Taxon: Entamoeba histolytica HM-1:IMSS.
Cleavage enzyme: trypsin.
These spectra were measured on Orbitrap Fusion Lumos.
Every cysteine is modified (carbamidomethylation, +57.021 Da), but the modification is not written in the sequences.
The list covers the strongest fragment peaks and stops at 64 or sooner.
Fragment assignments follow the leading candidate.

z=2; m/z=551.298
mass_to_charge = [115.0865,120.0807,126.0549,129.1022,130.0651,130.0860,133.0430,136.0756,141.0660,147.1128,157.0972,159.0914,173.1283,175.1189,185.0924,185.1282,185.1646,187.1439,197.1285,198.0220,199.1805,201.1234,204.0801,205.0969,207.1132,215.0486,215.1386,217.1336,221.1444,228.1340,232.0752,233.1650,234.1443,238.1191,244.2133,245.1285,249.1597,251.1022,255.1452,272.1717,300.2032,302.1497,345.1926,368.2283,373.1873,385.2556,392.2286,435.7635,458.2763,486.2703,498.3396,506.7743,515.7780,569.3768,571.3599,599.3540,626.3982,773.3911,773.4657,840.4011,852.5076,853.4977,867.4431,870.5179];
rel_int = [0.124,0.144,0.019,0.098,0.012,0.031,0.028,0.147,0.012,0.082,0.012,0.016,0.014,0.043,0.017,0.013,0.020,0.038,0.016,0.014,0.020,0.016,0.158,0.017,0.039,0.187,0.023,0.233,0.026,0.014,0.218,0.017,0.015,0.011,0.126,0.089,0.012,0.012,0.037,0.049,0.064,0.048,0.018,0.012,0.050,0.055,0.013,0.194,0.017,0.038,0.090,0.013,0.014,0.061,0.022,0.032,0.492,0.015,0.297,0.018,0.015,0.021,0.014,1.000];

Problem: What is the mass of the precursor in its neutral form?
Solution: 1100.581 Da; that is (m/z − 1.00728) times 2.

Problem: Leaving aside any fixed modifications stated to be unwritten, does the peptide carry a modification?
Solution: No.

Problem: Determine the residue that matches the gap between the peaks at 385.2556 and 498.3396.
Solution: Difference 113.0840, in line with leucine or isoleucine (L/I) (residue mass 113.0841).

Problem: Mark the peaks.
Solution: imm F = 120.0807, imm C(cam) = 133.0430, y1 = 175.1189, int. AI = 185.1282, a2 = 204.0801, int. FG = 205.0969, int. PF-CO = 217.1336, b2 = 232.0752, int. PF = 245.1285, y2-NH3 = 255.1452, y2 = 272.1717, int. PFG = 302.1497, y3-NH3 = 368.2283, int. PFGA = 373.1873, y3 = 385.2556, y8^2+ = 435.7635, int. PFGAI = 486.2703, y4 = 498.3396, y9^2+ = 515.7780, y5 = 569.3768, int. PFGAIL = 599.3540, y6 = 626.3982, y7 = 773.4657, y8-NH3 = 853.4977, y8 = 870.5179

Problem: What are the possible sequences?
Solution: ACPFGAILPR 0.99